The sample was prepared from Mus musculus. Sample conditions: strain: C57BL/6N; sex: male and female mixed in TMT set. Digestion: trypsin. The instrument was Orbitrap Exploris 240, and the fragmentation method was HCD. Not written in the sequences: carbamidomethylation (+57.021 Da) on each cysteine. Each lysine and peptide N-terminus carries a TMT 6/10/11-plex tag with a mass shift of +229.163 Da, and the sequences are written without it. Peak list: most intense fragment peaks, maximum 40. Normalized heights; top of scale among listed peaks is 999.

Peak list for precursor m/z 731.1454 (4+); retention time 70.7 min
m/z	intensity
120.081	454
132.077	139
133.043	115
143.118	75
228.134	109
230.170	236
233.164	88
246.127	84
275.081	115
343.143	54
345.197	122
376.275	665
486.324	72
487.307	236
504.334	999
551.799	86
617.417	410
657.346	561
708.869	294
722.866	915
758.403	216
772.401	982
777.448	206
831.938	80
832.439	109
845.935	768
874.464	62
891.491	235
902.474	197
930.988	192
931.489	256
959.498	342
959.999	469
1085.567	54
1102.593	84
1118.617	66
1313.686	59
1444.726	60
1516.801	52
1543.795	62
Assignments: 376.275 y1; 504.334 y2; 617.417 y3; 777.448 y4; 891.491 y5; 1118.617 y8; 345.197 b1; 1102.593 b7; 551.799 b7++; 1313.686 b9; 657.346 b9++; 1444.726 b10; 722.866 b10++; 1543.795 b11; 772.401 b11++; 845.935 b12++; 902.474 b13++; 930.988 b14++; 959.498 b15++; 486.324 y2-H2O; 487.307 y2-NH3; 874.464 y5-NH3; 1085.567 b7-NH3; 228.134 IN internal; 275.081 NC internal; 343.143 MPN internal; 120.081 imm(F); 133.043 imm(C(cam)); 230.170 tag ion; 931.489 b14++ iso1; 959.999 b15++ iso1
First choice: DYPRPIMPNMVFIGGINCLQK (confident, 99%)
Modifications: only the fixed ones
Molecular formula: C126[13C]8H215N31[15N]2O33S3
Calculated monoisotopic mass: 2920.5531 Da
Precursor error: -0.2 ppm
Explained intensity: 89%
Bonds covered: 14 of 20
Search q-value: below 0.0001